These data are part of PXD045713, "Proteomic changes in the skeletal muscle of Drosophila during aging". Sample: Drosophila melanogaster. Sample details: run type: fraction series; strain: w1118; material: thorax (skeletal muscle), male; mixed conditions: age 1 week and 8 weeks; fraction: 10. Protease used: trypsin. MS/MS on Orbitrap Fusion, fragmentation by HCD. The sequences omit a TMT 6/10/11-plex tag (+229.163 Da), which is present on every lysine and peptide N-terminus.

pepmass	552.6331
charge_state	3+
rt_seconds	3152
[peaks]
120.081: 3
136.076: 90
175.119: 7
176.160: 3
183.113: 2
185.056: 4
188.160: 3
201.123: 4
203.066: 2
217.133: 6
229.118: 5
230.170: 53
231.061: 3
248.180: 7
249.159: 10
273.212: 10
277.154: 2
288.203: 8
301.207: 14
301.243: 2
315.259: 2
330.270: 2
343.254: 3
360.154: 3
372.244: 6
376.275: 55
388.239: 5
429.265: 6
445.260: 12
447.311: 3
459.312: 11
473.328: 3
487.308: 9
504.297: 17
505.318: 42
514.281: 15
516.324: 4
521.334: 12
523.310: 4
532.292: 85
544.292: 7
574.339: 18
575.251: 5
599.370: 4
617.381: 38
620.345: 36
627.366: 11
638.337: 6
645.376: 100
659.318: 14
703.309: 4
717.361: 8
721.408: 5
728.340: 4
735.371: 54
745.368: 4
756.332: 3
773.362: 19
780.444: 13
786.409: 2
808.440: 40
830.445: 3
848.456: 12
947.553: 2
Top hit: ASGSLYLDDEK (almost certain, 99%)
Modified residues: only the fixed ones; Calculated mass: 1654.8820 Da; Error: -2.7 ppm; Bond coverage: 10 of 10; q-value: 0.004; Protein: Glucosidase II subunit alpha (GCS2alpha, Q7KMM4); Position in protein: 822-832; Species: Drosophila melanogaster; Residues the ladder does not order: none
Fragment annotation: 136.08 is immonium Y, 183.11 is internal-SL-H2O, 201.12 is internal-SL, 203.07 is internal-DD-CO, 229.12 is internal-LD, 230.17 is cleaved tag, 231.06 is internal-DD, 249.16 is internal-LY-CO, 273.21 is a1, 277.15 is internal-LY, 301.21 is b1, 376.28 is y1, 388.24 is b2, 445.26 is b3, 487.31 is y2-H2O, 504.30 is a4, 505.32 is y2, 514.28 is b4-H2O, 532.29 is b4, 617.38 is a5, 620.35 is y3, 627.37 is b5-H2O, 645.38 is b5, 717.36 is y4-H2O, 735.37 is y4, 780.44 is a6, 808.44 is b6, 830.45 is y5-H2O, 848.46 is y5